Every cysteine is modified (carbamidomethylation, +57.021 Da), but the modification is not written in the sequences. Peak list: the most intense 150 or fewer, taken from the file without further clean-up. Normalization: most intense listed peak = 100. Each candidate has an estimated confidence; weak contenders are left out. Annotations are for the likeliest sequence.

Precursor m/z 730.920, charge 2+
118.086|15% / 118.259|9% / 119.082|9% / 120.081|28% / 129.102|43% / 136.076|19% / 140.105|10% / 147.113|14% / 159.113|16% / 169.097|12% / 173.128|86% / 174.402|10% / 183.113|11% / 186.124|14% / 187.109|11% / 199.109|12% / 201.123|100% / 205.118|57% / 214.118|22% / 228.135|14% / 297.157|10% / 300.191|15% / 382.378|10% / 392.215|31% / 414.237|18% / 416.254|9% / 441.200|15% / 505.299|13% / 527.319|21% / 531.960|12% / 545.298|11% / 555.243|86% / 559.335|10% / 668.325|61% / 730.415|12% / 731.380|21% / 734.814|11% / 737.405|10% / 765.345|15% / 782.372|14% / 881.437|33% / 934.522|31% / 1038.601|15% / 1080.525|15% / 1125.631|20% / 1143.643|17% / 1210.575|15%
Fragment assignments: [(118.09, "y1"), (205.12, "y2"), (934.52, "y10"), (201.12, "b2"), (300.19, "b3"), (414.24, "b4"), (527.32, "b5"), (1143.64, "b12"), (187.11, "y2-H2O"), (183.11, "b2-H2O"), (1038.60, "b11-H2O"), (1125.63, "b12-H2O"), (173.13, "a2"), (186.12, "internal-VN-CO"), (214.12, "internal-VN"), (228.14, "internal-NL"), (416.25, "internal-SKSI")]
Proposed peptides:
- SLVNLGGSKSISISV (0.99)
Modifications: none
Formula: C63H113N17O22
Theoretical neutral mass: 1459.8246 Da
Explained intensity: 45%
Bond coverage: 7 of 14
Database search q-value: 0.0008
Source protein: Keratin, type II cytoskeletal 1 (KRT1, P04264)
Position in protein: 66-80
Protein's organism: Homo sapiens
Precursor neutral mass: 1459.825 Da

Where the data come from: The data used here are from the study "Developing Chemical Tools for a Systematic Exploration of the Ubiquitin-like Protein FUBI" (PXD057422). Species: Homo sapiens. Conditions of this sample: strain: HEK293T; material: cell lysate pulldown; extract: neutravidin affinity pulldown. Proteins were cut into peptides with trypsin. The mass spectrometer used for acquisition was Orbitrap Exploris 480. Processing: isotope clusters collapsed and converted to charge 1; other peaks left as measured.